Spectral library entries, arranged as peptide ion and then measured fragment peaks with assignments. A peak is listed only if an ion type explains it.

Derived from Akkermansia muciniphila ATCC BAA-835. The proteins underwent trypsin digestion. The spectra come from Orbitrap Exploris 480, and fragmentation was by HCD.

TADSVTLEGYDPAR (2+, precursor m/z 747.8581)
136.075	6	immonium Y
145.097	16	a2
173.092	19	b2
175.119	9	y1
201.123	5	internal VT
203.066	5	internal DS
288.119	16	b3
326.181	5	y3-NH3
343.209	62	y3
357.140	19	b4-H2O
375.151	14	b4
446.224	7	a5
456.208	13	b5-H2O
474.217	5	b5
557.256	5	b6-H2O
575.265	4	b6
621.296	6	y5
670.341	5	b7-H2O
678.320	47	y6
807.362	50	y7
920.448	35	y8
1021.495	100	y9
1120.565	15	y10
1207.592	11	y11
1322.625	16	y12
Est. probability: 0.99

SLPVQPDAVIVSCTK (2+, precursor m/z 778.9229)
101.071	9	immonium Q
129.102	9	y1-H2O
169.133	22	internal PV-CO
173.128	12	a2
197.128	19	internal PV
201.123	6	b2
298.176	6	b3
325.187	47	internal PVQ
383.192	4	internal PDAV
438.202	8	y4
496.276	4	internal PDAVI
537.270	10	y5
571.796	50	y11-H2O²⁺
580.802	3	y11²⁺
595.346	4	internal PDAVIV
650.354	13	y6
670.347	5	y13-NH3²⁺
678.863	29	y13²⁺
749.425	5	y7
820.461	7	y8
935.488	4	y9
1014.526	3	y10-H2O
1032.540	100	y10
1142.587	4	y11-H2O
1143.575	12	y11-NH3
1160.598	17	y11
1259.665	6	y12
1356.718	7	y13
Est. probability: 0.99